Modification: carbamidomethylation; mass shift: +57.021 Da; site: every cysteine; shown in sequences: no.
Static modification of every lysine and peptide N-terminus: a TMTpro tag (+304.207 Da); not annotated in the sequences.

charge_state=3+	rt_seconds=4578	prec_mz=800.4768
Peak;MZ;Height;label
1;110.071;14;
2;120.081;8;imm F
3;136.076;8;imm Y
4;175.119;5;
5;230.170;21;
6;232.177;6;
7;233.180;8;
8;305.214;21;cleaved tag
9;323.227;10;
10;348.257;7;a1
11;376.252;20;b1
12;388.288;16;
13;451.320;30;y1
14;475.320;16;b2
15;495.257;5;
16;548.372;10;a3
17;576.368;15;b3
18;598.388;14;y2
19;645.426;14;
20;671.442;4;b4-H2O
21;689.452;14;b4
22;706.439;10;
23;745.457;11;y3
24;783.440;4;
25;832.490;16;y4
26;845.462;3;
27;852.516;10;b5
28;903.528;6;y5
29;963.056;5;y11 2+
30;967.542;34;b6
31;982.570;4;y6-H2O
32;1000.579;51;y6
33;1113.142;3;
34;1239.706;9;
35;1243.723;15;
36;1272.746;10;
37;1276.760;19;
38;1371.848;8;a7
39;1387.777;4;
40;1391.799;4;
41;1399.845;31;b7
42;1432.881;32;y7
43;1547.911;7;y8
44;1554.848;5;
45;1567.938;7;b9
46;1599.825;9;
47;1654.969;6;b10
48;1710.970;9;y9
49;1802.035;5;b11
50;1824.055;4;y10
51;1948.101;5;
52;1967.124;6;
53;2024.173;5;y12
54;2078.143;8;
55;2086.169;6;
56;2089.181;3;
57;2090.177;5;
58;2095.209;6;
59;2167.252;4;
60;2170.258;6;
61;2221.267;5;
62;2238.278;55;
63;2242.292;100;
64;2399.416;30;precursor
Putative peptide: AVTLYDKPASFFK
P(correct): 99%
Alternative assignments: none
Theoretical neutral mass: 2398.4082 Da; Mass error: +0.2 ppm; Share of listed intensity explained: 52%; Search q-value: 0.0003; From protein: Chitobiosyldiphosphodolichol beta-mannosyltransferase (Alg1, D4A5S6); Protein positions: 211-223; Protein's organism: Rattus norvegicus; Observed mass: 2398.409 Da; Stretches of unproven order: none

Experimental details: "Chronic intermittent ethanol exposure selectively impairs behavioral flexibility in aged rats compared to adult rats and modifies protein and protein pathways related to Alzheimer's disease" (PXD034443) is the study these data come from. The sample derives from Rattus norvegicus. Sample conditions: material: hippocampus; time: young adult (8 weeks old at start); tmt mix: ethanol gavage and water gavage rats; fraction: 20. Protein digestion was performed with trypsin. Acquisition was done on Q Exactive HF.